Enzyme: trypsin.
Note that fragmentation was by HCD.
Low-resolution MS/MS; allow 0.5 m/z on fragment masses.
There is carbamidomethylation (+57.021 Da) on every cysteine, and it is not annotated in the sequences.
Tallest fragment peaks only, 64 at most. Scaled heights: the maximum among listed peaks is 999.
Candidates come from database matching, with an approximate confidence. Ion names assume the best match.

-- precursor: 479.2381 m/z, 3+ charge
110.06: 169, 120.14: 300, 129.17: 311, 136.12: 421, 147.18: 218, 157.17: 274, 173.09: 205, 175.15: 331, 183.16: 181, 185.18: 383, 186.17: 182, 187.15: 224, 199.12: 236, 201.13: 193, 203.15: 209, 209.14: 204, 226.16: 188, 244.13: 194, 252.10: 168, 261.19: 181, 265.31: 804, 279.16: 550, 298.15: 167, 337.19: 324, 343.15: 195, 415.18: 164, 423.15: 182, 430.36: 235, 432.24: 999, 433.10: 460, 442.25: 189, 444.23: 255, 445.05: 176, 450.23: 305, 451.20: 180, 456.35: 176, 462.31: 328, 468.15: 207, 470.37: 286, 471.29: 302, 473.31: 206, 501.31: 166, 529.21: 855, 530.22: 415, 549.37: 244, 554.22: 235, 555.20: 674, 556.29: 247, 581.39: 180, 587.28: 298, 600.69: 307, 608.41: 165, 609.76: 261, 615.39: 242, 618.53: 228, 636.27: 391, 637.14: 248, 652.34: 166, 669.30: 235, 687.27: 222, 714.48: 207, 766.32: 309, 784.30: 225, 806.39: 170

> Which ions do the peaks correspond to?
y3+ 432.24
y4+ 529.21
y4++ 265.31
b6+ 555.20
b2+ 185.18
y1+ 175.15
b4-H2O+ 337.19
a2+ or y1-H2O+ 157.17
b6+ isotope 556.29
y6-H2O+ 669.30
y7+ 784.30
y6+ 687.27
b9+ 806.39
b3+ 298.15
b7+ 652.34
y3-NH3+ 415.18

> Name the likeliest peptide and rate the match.
SPLGEAPPGTPPCR (confidence 99%)

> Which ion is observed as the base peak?
That's y3+ at m/z 432.24, in other words the last 3 residues (PCR), charge 1+.

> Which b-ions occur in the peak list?
b2, b3, b6, b7 and b9.

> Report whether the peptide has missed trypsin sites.
No.

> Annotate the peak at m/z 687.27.
It is y6+ at m/z 687.27: the last 6 residues (GTPPCR), charge 1+.